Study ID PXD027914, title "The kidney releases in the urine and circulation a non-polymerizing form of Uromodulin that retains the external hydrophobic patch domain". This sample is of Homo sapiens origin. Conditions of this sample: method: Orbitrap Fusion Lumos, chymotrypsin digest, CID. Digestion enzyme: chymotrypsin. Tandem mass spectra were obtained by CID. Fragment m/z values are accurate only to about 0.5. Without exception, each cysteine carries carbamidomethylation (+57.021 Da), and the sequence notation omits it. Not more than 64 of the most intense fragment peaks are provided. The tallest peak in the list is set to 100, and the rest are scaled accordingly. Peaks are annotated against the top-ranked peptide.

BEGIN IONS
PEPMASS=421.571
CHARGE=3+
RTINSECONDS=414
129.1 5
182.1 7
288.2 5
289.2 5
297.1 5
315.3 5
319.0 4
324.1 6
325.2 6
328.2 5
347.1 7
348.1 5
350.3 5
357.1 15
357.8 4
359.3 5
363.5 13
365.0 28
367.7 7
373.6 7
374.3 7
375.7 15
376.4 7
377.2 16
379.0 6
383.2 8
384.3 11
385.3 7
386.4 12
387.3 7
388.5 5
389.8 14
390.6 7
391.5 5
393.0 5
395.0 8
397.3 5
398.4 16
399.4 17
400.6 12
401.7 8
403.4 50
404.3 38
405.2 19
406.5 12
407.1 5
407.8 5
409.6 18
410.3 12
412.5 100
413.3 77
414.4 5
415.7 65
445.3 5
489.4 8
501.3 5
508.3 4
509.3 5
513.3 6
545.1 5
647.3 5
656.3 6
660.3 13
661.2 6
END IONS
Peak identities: prec-H2O+++ (415.7) | y6++ (375.7) | b3 (384.3) | y4 (489.4) | y3 (374.3) | b4 (513.3)
Top hit: RVKENFDKAR - 99%
Modified residues: none; Elemental formula: C54H91N19O16; Theoretical neutral mass: 1261.6891 Da; Intensity explained: 14%; Bonds covered: 4 of 9; Neutral mass: 1261.691 Da; Cleavage: one end was not made by the enzyme; Order not shown by the fragments: R1-K3, N5-F6, K8-R10